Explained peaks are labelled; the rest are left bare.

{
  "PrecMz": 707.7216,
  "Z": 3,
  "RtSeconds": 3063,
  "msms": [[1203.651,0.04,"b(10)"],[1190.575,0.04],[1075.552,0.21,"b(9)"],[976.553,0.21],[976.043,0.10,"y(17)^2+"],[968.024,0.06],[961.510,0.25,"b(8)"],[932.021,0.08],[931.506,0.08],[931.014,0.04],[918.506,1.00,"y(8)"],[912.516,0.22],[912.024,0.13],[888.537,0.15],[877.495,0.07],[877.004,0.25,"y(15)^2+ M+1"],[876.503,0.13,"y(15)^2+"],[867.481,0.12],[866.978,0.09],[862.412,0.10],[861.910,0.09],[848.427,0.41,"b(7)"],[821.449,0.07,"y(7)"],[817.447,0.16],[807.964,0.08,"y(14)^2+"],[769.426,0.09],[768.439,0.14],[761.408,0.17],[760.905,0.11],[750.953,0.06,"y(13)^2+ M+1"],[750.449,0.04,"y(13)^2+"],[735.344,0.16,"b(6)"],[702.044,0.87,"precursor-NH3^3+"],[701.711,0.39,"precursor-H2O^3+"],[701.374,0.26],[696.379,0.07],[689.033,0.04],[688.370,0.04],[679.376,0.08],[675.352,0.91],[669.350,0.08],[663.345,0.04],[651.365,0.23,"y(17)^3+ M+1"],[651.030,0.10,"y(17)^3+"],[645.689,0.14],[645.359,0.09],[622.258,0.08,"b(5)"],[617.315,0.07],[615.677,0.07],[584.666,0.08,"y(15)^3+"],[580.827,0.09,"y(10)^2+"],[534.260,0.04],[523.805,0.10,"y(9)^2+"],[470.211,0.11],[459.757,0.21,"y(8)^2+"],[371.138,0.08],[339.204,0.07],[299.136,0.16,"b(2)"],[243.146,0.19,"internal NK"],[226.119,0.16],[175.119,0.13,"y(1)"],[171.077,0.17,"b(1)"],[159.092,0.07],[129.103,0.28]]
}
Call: (ac)-QQAHDLLINKPDGTFLLR, 0.99
Molecular formula: C95H153N27O28
Calculated mass: 2120.1378 Da
Error: +2.4 ppm
Matched intensity: 54%
Cleavages seen: 12 of 17
Order not fixed by the main ion series: D12-L17

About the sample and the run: The analysed material came from Homo sapiens. Digestion: trypsin. Ion dissociation was performed by HCD.